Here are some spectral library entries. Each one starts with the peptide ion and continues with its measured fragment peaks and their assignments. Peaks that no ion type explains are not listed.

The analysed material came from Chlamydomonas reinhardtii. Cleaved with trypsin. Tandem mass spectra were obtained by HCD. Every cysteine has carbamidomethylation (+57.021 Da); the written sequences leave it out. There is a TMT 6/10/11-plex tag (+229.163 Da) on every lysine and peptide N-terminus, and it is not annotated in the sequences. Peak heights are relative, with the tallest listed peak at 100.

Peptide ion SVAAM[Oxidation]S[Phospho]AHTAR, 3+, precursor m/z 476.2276
```
110.071(53) imm. H
112.087(9) imm. R-NH3
158.091(18) y1-NH3
175.118(57) y1
230.169(51) tag ion
233.628(20) y4-H2O++
242.634(18) y4++
246.155(16) y2
317.200(27) b1
347.202(50) y3
388.274(20) a2
416.269(68) b2
484.261(40) y4
487.305(100) b3
558.342(58) b4
624.319(9) y6-H3PO4
```
Probability: 99%

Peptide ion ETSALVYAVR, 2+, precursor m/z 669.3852
```
112.087(15) imm. R-NH3
136.075(51) imm. Y
158.092(20) y1-NH3
175.118(95) y1
230.169(100) tag ion
235.106(6) internal YA
331.217(10) a1
359.212(20) b1
491.259(6) y4-NH3
547.292(11) b3
618.326(39) b4
731.412(68) b5
830.478(48) b6
878.507(8) y8
979.555(26) y9
993.544(11) b7
1064.582(10) b8
```
Probability: 99%

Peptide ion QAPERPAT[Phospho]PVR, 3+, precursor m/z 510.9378
```
112.087(27) imm. R-NH3
158.091(15) y1-NH3
175.118(100) y1
230.169(65) tag ion
330.233(10) a1
354.211(10) y3-NH3
358.227(40) b1
371.238(53) y3
401.270(9) a2
406.232(26) b5++
429.264(62) b2
454.275(9) y4-H3PO4
478.276(60) p-H3PO4+++
490.278(11) b7++
525.312(10) y5-H3PO4
531.795(63) b8-H3PO4++
538.302(9) y10-H3PO4++
580.322(12) b9-H3PO4++
622.364(40) y6-H3PO4
655.357(17) b4
794.430(17) b5-NH3
```
Probability: 99%